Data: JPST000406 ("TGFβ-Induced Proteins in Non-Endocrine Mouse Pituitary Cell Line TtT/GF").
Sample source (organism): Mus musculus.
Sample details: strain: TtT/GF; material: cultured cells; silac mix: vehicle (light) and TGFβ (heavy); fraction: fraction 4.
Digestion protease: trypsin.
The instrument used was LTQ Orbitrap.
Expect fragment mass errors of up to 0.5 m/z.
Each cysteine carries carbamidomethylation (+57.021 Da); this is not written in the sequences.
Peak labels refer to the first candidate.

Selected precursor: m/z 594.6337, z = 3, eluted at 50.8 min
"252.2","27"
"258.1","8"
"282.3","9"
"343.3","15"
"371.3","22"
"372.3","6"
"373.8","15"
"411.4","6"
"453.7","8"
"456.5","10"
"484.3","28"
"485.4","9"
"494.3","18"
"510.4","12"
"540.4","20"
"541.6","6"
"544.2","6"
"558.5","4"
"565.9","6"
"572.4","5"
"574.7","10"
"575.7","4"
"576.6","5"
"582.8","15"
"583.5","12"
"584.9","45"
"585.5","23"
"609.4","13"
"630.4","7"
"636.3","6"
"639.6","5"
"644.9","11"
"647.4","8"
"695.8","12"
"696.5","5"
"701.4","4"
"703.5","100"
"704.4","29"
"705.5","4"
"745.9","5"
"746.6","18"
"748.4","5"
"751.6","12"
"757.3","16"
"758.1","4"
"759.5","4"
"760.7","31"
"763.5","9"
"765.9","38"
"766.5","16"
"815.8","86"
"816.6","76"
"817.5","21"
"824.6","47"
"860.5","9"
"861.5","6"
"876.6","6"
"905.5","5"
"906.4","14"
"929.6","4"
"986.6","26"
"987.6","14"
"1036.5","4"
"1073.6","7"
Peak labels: y13(2+) = 824.6 | b12(2+) = 765.9 | y12(2+) = 760.7 | y2 = 252.2 | y4 = 494.3 | b12-NH3(2+) or b12-H2O(2+) = 757.3 | y6(2+) = 373.8 | y7 = 906.4 | y5 = 609.4 | y12-H2O(2+) = 751.6 | y11(2+) = 695.8 | b10(2+) = 644.9 | y9(2+) = 574.7 | b6 = 763.5 | y7(2+) = 453.7 | y10-H2O(2+) = 630.4 | b7 = 876.6 | y10(2+) = 639.6 | b8 = 1036.5 | b11(2+) = 701.4
Putative peptide: K(+6.02)QELEEICHDLEAR(+6.02)
Est. probability: 99%
Modifications: a heavy SILAC label on K1 and a heavy SILAC label on R14
Monoisotopic mass: 1780.8817 Da
Precursor error: -1.3 ppm
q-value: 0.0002
Taxon: Mus musculus
Stretches of unproven order: A13-R14